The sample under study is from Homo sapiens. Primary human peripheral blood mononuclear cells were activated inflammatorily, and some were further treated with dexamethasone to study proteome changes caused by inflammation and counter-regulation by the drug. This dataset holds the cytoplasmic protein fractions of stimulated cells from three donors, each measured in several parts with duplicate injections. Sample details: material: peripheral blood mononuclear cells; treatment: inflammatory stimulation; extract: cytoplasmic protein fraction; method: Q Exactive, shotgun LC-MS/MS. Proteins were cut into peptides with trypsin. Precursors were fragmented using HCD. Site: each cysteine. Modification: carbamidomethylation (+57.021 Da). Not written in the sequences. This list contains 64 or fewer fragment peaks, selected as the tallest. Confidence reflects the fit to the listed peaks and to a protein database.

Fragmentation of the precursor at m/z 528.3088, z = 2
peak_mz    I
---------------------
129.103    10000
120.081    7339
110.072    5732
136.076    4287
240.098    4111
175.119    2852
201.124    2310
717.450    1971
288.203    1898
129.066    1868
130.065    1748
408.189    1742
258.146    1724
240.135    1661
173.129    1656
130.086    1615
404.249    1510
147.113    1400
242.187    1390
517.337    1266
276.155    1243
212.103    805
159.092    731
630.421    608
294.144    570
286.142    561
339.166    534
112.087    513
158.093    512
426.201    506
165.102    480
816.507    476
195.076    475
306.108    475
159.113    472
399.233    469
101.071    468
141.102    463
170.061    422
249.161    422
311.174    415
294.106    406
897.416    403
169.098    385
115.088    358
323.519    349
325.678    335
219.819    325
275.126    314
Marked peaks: 101.071 is imm Q; 129.103 is y1-H2O; 130.086 is y1-NH3; 147.113 is y1; 212.103 is a2; 240.098 is b2; 258.146 is y2-H2O; 276.155 is y2; 311.174 is a3; 339.166 is b3; 404.249 is y3; 408.189 is b4-H2O; 426.201 is b4; 517.337 is y4; 630.421 is y5; 717.450 is y6; 816.507 is y7
Candidate sequences:
1. [Gln->pyro-Glu]-QQVSLLKEK (high, 99%)
Mods: cyclisation to pyroglutamate on the N-terminus | Elemental formula: C47H82N12O15 | Share of listed intensity explained: 42% | Bonds covered: 7 of 8